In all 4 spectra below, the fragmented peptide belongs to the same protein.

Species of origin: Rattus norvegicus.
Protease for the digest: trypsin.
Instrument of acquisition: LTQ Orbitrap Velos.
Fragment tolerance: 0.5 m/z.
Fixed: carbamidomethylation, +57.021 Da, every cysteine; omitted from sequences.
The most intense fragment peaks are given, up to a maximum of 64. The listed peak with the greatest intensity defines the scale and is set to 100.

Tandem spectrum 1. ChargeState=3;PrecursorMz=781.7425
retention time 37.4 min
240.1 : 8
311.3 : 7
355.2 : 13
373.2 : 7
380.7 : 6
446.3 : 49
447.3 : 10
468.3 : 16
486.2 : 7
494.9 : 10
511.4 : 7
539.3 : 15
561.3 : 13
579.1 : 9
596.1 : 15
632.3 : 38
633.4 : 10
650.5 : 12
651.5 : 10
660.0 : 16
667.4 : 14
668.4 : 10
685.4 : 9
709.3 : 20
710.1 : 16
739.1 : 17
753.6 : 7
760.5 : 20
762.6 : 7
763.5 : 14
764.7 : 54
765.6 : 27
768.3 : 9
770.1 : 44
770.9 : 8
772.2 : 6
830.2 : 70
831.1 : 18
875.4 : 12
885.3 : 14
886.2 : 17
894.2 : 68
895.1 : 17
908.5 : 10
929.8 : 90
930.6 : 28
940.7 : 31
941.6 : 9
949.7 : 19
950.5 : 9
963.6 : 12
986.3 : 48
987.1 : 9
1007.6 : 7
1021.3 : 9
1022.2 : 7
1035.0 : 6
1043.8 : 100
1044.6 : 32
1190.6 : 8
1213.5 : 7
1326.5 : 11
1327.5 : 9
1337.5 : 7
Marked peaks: 446.3: y4, 561.3: y5, 632.3: y6, 760.5: y7, 380.7: y7^2, 875.4: y8, 494.9: y9^2, 1190.6: y11, 596.1: y11^2, 660.0: y12^2, 709.3: y13^2, 830.2: y15^2, 894.2: y16^2, 929.8: y17^2, 986.3: y18^2, 1043.8: y19^2, 739.1: y20^3, 373.2: b3, 486.2: b4, 685.4: b6, 949.7: b17^2, 240.1: b2-H2O, 355.2: b3-H2O, 468.3: b4-H2O, 539.3: b5-H2O, 667.4: b6-H2O, 908.5: b8-H2O, 1007.6: b9-H2O, 1337.5: b12-H2O, 940.7: b17-H2O^2, 447.3: y4 M+1, 633.4: y6 M+1
Leading candidate: EKDLAQLQVQSDLDKADLSAR
Reliability: confident, 99%

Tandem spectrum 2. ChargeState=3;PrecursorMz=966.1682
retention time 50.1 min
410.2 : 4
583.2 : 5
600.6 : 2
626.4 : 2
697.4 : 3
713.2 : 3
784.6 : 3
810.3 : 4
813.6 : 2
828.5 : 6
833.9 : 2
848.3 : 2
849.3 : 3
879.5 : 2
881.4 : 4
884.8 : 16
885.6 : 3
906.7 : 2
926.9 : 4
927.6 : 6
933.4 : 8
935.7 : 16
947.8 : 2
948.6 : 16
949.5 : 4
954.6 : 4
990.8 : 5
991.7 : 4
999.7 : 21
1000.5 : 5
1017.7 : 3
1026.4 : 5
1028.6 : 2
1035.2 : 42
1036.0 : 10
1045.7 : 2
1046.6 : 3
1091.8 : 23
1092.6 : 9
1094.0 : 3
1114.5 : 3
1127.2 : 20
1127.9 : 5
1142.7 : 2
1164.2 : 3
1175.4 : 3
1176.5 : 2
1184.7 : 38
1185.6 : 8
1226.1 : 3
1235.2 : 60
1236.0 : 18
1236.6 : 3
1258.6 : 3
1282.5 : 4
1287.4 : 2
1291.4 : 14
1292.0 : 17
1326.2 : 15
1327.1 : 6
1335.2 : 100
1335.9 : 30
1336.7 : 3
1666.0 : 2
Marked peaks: 906.7: y7, 1236.6: y10, 935.7: y17^2, 999.7: y18^2, 1035.2: y19^2, 1091.8: y20^2, 1127.2: y21^2, 1184.7: y22^2, 1235.2: y23^2, 1292.0: y24^2, 1335.2: y25^2, 828.5: b8, 1114.5: b11, 1326.2: y25-H2O^2, 410.2: b4-H2O, 626.4: b6-H2O, 697.4: b7-H2O, 810.3: b8-H2O, 881.4: b9-H2O, 884.8: y25-H2O^3 or y25-NH3^3
Leading candidate: VQSLTDALAQSSASLTSSQDKNLYLQK
Reliability: confident, 99%

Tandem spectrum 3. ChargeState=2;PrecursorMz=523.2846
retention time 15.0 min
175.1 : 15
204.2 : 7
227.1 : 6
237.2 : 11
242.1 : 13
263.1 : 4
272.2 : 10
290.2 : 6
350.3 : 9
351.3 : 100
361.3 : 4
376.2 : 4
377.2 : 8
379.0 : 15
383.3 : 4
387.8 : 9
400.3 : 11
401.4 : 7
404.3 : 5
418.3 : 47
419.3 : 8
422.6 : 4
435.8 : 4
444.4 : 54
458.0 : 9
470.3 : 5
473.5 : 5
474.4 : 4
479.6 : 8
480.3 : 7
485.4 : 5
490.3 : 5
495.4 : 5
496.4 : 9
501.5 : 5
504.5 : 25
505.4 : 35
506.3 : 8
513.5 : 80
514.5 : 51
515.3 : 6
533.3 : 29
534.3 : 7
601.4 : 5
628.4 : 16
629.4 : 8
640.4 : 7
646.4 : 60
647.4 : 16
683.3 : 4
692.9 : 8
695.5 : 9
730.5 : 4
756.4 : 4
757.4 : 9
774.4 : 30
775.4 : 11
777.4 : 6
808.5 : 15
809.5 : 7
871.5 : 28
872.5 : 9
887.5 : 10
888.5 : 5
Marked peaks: 175.1: y1, 290.2: y2, 418.3: y3, 533.3: y4, 646.4: y5, 774.4: y6, 387.8: y6^2, 887.5: y7, 444.4: y7^2, 272.2: b3, 400.3: b4, 628.4: b6, 871.5: b8, 757.4: y6-NH3, 383.3: b4-NH3, 495.4: b5-H2O, 485.4: a5, 379.0: b7^2 or y6-H2O^2, 419.3: y3 M+1, 534.3: y4 M+1, 647.4: y5 M+1, 775.4: y6 M+1, 872.5: b8 M+1, 888.5: y7 M+1
Leading candidate: SALQLDKDR
Reliability: confident, 99%

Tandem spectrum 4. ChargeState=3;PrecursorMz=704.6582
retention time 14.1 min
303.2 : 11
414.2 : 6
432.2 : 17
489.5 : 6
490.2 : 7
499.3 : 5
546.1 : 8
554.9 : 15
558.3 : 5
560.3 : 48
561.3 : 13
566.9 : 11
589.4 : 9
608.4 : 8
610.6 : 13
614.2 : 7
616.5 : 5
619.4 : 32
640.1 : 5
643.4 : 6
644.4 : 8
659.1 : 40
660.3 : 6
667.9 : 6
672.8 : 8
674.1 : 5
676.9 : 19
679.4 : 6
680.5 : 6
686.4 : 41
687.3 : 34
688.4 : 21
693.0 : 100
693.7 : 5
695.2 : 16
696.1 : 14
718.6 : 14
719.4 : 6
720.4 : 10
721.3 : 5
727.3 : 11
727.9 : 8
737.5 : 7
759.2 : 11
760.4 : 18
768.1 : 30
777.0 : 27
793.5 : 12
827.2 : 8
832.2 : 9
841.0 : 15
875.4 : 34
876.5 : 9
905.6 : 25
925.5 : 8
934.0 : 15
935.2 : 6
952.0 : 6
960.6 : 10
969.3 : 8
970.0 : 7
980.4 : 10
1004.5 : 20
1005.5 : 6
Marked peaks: 303.2: y3, 432.2: y4, 560.3: y5, 760.4: y7, 875.4: y8, 1004.5: y9, 566.9: y10^2, 608.4: b5, 737.5: b6, 980.4: b8, 554.9: b9^2, 619.4: b10^2, 676.9: b11^2, 727.3: b12^2, 777.0: b13^2, 841.0: b14^2, 905.6: b15^2, 934.0: b16^2, 414.2: y4-H2O, 720.4: b6-NH3, 768.1: b13-H2O^2, 960.6: b17-H2O^2, 561.3: y5 M+1, 721.3: b6-NH3 M+1, 876.5: y8 M+1, 1005.5: y9 M+1
Leading candidate: QHTQLEDQQEDTVQEGAR
Reliability: confident, 99%

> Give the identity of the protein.
Ciliary rootlet coiled-coil, rootletin (Crocc, A0A8I5ZN13).